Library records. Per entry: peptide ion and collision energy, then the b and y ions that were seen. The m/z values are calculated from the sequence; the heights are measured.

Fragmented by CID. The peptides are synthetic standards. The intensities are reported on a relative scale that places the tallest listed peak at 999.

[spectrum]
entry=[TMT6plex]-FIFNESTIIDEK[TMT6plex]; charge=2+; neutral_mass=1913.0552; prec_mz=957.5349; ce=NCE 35
|Product m/z|I(rel)|label|
|:-:|:-:|:-:|
|376.276|250|y1|
|377.239|370|b1|
|490.323|370|b2|
|505.318|999|y2|
|620.345|340|y3|
|637.391|230|b3|
|639.343|20|y9(2+)|
|733.429|390|y4|
|751.434|260|b4|
|846.513|190|y5|
|880.477|529|b5|
|947.561|60|y6|
|967.509|140|b6|
|1034.593|470|y7|
|1068.556|220|b7|
|1163.636|390|y8|
|1181.640|280|b8|
|1277.679|340|y9|
|1294.724|250|b9|
|1409.751|809|b10|
|1424.747|430|y10|
|1537.831|220|y11|
|1538.794|300|b11|

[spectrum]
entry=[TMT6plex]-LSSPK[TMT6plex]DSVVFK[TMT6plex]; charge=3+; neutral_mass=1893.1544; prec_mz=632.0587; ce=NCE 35
|Product m/z|I(rel)|label|
|:-:|:-:|:-:|
|343.254|110|b1|
|376.276|90|y1|
|430.286|40|b2|
|486.318|90|b5(2+)|
|517.318|60|b3|
|523.344|190|y2|
|543.832|999|b6(2+)|
|587.348|250|b7(2+)|
|614.371|20|b4|
|622.413|290|y3|
|636.882|60|b8(2+)|
|686.416|150|b9(2+)|
|689.429|170|y8(2+)|
|721.481|50|y4|
|732.945|110|y9(2+)|
|759.950|90|b10(2+)|
|776.461|350|y10(2+)|
|808.513|410|y5|
|923.540|40|y6|
|1086.656|20|b6|
|1272.756|10|b8|

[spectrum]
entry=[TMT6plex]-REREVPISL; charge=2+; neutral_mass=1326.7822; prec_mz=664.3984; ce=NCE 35
|Product m/z|I(rel)|label|
|:-:|:-:|:-:|
|219.134|30|y2|
|386.271|210|b1|
|400.732|150|b4(2+)|
|429.271|290|y4|
|450.267|220|b5(2+)|
|498.793|90|b6(2+)|
|515.314|230|b2|
|528.339|330|y5|
|555.335|290|b7(2+)|
|598.851|999|b8(2+)|
|657.382|30|y6|
|671.415|270|b3|
|800.458|140|b4|
|813.483|450|y7|
|899.526|170|b5|
|942.525|210|y8|

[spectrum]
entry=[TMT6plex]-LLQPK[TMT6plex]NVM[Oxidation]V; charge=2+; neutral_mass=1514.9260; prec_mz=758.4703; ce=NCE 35
|Product m/z|I(rel)|label|
|:-:|:-:|:-:|
|343.254|285|b1|
|456.338|285|b2|
|576.879|285|b6(2+)|
|584.397|856|b3|
|626.413|999|b7(2+)|
|699.931|571|b8(2+)|
|932.544|714|y6|
|1060.602|143|y7|
|1173.686|285|y8|

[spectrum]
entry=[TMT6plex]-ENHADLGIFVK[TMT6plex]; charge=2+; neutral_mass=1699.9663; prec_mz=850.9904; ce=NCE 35
|Product m/z|I(rel)|label|
|:-:|:-:|:-:|
|359.213|110|b1|
|376.276|310|y1|
|398.693|20|b5(2+)|
|455.235|10|b6(2+)|
|473.256|110|b2|
|475.344|160|y2|
|483.746|100|b7(2+)|
|540.288|40|b8(2+)|
|610.315|180|b3|
|613.822|20|b9(2+)|
|614.866|20|y9(2+)|
|622.413|350|y3|
|663.356|20|b10(2+)|
|671.888|30|y10(2+)|
|681.352|160|b4|
|735.497|90|y4|
|792.518|350|y5|
|796.379|999|b5|
|905.602|849|y6|
|909.463|180|b6|
|966.484|150|b7|
|1020.629|240|y7|
|1079.568|220|b8|
|1091.666|210|y8|
|1226.637|140|b9|
|1228.725|110|y9|
|1325.705|160|b10|
|1342.768|100|y10|

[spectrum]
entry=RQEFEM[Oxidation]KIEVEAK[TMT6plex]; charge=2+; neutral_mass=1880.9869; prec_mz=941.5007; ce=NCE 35
|Product m/z|I(rel)|label|
|:-:|:-:|:-:|
|376.276|949|y1|
|414.210|30|b3|
|447.313|70|y2|
|459.279|20|y6(2+)|
|539.771|60|b8(2+)|
|561.278|999|b4|
|576.355|40|y3|
|596.844|30|y8(2+)|
|604.292|70|b9(2+)|
|653.827|90|b10(2+)|
|661.365|30|y9(2+)|
|675.424|110|y4|
|690.321|100|b5|
|734.900|120|y10(2+)|
|799.421|130|y11(2+)|
|804.466|110|y5|
|837.356|80|b6|
|863.450|340|y12(2+)|
|917.551|569|y6|
|965.451|70|b7|
|1045.646|130|y7|
|1078.535|20|b8|
|1192.681|140|y8|
|1207.578|180|b9|
|1306.646|80|b10|
|1321.724|260|y9|
|1435.689|40|b11|
|1468.792|30|y10|
|1506.726|170|b12|
|1725.893|120|y12|

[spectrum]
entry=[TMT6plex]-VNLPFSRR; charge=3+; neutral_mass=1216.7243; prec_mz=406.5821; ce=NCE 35
|Product m/z|I(rel)|label|
|:-:|:-:|:-:|
|175.119|457|y1|
|209.630|29|y3(2+)|
|283.164|14|y4(2+)|
|329.239|114|b1|
|331.220|514|y2|
|388.232|999|y6(2+)|
|418.252|143|y3|
|443.282|799|b2|
|445.254|114|y7(2+)|
|522.314|571|b7(2+)|
|556.366|785|b3|
|565.320|143|y4|
|662.373|128|y5|
|800.487|29|b5|
|887.519|29|b6|